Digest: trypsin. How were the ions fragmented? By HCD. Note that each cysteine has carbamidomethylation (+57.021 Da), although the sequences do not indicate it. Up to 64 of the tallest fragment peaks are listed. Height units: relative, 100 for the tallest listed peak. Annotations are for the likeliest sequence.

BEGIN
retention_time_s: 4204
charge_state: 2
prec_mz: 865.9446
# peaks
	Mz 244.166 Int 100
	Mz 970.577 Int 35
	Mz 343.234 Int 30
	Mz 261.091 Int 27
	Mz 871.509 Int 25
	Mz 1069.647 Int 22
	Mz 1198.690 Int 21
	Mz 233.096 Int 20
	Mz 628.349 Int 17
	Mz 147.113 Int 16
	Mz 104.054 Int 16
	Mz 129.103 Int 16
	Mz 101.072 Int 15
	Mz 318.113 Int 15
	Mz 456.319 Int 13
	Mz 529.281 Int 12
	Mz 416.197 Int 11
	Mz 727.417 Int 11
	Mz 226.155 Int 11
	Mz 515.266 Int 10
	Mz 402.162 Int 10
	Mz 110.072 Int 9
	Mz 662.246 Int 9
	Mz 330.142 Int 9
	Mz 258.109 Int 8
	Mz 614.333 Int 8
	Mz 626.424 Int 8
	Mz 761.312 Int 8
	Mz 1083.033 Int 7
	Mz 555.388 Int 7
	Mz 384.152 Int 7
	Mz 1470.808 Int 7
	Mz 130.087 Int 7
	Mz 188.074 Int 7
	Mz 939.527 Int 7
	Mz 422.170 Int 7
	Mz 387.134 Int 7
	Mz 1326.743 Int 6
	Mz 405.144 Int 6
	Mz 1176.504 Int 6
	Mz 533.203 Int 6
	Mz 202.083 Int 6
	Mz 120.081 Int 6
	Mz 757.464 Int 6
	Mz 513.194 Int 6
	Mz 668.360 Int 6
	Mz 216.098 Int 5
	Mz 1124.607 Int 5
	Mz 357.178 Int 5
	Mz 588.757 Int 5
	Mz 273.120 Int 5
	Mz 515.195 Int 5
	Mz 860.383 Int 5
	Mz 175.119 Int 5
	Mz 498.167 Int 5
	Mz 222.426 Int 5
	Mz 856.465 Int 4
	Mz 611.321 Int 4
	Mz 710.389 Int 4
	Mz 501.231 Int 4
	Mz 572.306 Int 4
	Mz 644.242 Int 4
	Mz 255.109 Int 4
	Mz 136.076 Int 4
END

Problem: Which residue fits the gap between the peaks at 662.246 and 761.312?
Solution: Gap: 99.066 | Match: valine (V) | Residue mass: 99.068

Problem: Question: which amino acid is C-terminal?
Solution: K, lysine.

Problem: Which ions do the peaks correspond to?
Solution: 147.113 -> y1 +K | 244.166 -> y2 +P | 343.234 -> y3 +V | 456.319 -> y4 +I | 555.388 -> y5 +V | 626.424 -> y6 +A | 757.464 -> y7 +M | 871.509 -> y8 +N | 970.577 -> y9 +V | 1069.647 -> y10 +V | 1198.690 -> y11 +E | 1326.743 -> y12 +Q | 1470.808 -> y14 +GS | 261.091 -> b2 +ME | 318.113 -> b3 +G | 405.144 -> b4 +S | 533.203 -> b5 +Q | 662.246 -> b6 +E | 761.312 -> b7 +V | 860.383 -> b8 +V | 1176.504 -> b11 +NMA | 129.103 -> y1-H2O | 130.087 -> y1-NH3 | 226.155 -> y2-H2O | 387.134 -> b4-H2O | 515.195 -> b5-H2O | 644.242 -> b6-H2O | 233.096 -> a2 | 216.098 -> int(SQ) | 255.109 -> int(GSQ-H2O) | 258.109 -> int(QE) | 273.120 -> int(GSQ) | 357.178 -> int(QEV) | 402.162 -> int(EGSQ) | 416.197 -> int(VNMA) | 101.072 -> immonium Q | 104.054 -> immonium M

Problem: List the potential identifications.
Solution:
#1 MEGSQEVVNMAVIVPK 99%